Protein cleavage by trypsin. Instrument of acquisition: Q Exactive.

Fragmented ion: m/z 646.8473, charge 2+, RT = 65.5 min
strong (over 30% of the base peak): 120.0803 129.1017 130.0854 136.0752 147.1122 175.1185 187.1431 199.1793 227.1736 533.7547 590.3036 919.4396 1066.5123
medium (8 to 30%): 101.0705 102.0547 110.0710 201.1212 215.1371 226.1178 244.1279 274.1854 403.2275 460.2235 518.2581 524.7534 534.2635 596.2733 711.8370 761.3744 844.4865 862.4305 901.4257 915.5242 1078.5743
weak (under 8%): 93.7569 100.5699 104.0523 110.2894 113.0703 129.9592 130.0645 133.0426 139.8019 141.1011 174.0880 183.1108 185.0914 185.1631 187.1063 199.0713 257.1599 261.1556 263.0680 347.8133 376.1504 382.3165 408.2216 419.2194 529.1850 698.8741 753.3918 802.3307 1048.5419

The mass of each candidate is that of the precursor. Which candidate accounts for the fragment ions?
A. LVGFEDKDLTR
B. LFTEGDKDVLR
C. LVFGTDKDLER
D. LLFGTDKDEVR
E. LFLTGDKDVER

Select D (LLFGTDKDEVR).

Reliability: 99%
Explained peaks: 102.0547 -> imm E | 120.0803 -> imm F | 175.1185 -> y1 | 199.1793 -> a2 | 227.1736 -> b2 | 244.1279 -> internal DK | 257.1599 -> y2-NH3 | 274.1854 -> y2 | 403.2275 -> y3 | 460.2235 -> y8^2 | 518.2581 -> y4 | 524.7534 -> y9-H2O^2 | 533.7547 -> y9^2 | 590.3036 -> y10^2 | 761.3744 -> y6 | 862.4305 -> y7 | 901.4257 -> y8-H2O | 919.4396 -> y8 | 1066.5123 -> y9